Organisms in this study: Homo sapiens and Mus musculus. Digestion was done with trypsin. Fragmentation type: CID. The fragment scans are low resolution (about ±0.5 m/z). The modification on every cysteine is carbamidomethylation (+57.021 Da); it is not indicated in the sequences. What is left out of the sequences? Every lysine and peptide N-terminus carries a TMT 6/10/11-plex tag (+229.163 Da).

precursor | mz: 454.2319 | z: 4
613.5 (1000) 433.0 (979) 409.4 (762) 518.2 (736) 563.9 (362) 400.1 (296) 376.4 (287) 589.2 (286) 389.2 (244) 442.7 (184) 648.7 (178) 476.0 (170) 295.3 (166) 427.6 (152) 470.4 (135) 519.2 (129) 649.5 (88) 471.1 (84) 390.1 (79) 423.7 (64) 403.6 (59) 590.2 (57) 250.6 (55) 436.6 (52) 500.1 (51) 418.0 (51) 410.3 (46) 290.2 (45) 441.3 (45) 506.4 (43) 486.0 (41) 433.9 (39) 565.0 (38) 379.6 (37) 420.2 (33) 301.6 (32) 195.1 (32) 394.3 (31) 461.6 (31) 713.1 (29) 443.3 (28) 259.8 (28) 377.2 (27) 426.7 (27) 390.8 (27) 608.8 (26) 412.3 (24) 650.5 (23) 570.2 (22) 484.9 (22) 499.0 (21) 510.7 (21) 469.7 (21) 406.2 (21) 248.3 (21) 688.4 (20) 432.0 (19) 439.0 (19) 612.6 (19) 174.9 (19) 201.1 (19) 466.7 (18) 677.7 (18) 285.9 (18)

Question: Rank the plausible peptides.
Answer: DHASIQMNVAEVDR (confidence 0.99)

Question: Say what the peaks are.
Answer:
290.2: y(2)
295.3: y(5)^2+
389.2: y(3)
390.1: y(3) isotope
518.2: y(4)
519.2: y(4) isotope
563.9: b(8)^2+
589.2: y(5)
590.2: y(5) isotope
613.5: b(9)^2+
648.7: b(10)^2+

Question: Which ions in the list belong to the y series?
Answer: y2, y3, y4 and y5.

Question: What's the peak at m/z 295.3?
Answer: Ion: y(5)^2+. m/z: 295.3. Corresponds to the last 5 residues (AEVDR), charge 2+.

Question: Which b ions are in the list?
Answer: b8, b9 and b10.